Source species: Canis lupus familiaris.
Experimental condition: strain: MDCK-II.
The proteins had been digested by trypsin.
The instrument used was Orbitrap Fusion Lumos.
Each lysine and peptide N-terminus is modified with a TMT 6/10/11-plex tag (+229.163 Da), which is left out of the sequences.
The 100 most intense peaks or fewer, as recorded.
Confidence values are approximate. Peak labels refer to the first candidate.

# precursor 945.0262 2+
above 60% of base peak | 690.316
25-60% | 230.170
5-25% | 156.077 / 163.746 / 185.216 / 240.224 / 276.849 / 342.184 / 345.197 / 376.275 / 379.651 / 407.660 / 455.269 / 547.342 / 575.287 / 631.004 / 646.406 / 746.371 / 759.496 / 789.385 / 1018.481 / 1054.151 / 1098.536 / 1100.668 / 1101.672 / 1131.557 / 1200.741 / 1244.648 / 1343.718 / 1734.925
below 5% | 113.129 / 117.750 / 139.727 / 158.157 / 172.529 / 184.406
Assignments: 376.28: y(1) +K; 547.34: y(3) +GN; 646.41: y(4) +V; 759.50: y(5) +L; 1100.67: y(8) +PMI; 345.20: b(1) +D; 575.29: b(3) +TE; 690.32: b(4) +D; 789.39: b(5) +V; 342.18: internal-PMI; 455.27: internal-PMIL; 230.17: whole tag
Sequence: DTEDVPMILVGNK
Confidence: firm, 99%
Close rivals: none in contention
Chemical formula: C77[13C]8H143N17[15N]2O26S
Bonds covered: 8 of 12
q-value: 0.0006
Neutral mass: 1888.038 Da
Stretches of unproven order: T2-E3, P6-I8, G11-N12